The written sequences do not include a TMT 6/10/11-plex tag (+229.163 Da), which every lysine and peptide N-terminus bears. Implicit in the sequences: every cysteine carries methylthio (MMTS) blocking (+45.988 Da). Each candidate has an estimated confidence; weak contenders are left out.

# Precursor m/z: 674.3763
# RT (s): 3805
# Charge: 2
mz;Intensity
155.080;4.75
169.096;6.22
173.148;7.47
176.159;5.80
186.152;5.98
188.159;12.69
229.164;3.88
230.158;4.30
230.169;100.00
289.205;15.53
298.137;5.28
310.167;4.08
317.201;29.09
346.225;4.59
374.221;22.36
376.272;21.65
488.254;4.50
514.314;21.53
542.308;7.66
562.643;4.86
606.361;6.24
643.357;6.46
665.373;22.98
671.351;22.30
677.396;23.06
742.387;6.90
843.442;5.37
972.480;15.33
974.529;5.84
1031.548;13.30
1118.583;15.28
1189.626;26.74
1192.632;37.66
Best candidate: SGPAEATEK
Certainty: 99%
Monoisotopic mass: 1346.7447 Da; Precursor error: -5.0 ppm; Share of listed intensity explained: 72%; Cleavages seen: 6 of 8; Observed mass: 1346.738 Da
Peak annotations: 155.08: int GP | 169.10: int PA | 230.17: whole tag | 289.21: a1 | 298.14: int PAE | 317.20: b1 | 346.23: a2 | 374.22: b2 | 376.27: y1 | 514.31: a4 | 542.31: b4 | 606.36: y3 | 643.36: a5 | 665.37: precursor-18^2 | 671.35: b5 | 677.40: y4 | 742.39: b6 | 972.48: b8 | 974.53: y7 | 1031.55: y8

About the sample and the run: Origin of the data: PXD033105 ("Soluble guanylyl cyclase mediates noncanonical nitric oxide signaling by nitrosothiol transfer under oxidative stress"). The study's record names Mus musculus and Rattus norvegicus. Enzyme used for proteolysis: trypsin. Spectra were acquired on Q Exactive HF.